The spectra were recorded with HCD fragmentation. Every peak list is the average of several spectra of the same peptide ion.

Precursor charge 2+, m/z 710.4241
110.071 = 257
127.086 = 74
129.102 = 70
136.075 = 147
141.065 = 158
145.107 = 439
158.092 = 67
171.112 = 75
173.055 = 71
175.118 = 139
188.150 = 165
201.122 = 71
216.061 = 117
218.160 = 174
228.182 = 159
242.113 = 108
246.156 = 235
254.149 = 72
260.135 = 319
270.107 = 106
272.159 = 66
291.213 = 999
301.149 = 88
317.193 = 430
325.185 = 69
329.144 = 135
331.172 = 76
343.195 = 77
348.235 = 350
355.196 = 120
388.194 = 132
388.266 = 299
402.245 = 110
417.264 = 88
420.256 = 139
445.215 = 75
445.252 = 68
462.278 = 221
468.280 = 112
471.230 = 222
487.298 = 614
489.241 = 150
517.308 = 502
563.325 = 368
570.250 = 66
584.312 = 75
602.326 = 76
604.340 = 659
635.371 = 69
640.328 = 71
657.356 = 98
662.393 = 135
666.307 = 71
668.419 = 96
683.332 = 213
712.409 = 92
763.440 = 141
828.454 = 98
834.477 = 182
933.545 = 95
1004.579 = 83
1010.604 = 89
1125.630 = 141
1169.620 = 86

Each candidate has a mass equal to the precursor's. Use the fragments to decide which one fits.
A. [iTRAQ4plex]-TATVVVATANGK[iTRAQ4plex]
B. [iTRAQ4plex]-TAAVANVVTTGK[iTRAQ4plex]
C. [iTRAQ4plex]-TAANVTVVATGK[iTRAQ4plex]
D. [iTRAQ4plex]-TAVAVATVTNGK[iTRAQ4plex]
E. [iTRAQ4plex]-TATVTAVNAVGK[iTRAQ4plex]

D, [iTRAQ4plex]-TAVAVATVTNGK[iTRAQ4plex]. Count of matched b and y ions: 6 for A, 6 for B, 4 for C, 12 for D and 5 for E.

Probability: 0.99
Fragment annotation: y1 = 291.213; y2 = 348.235; y3 = 462.278; y4 = 563.325; y5 = 662.393; y6 = 763.440; y7 = 834.477; y8 = 933.545; y9 = 1004.579; b1 = 246.156; b2 = 317.193; b4 = 487.298; y3-NH3 = 445.252; a1 = 218.160; a3 = 388.266; internal VAT-H2O = 254.149; internal VAT = 272.159; internal AVAT = 343.195; whole tag = 145.107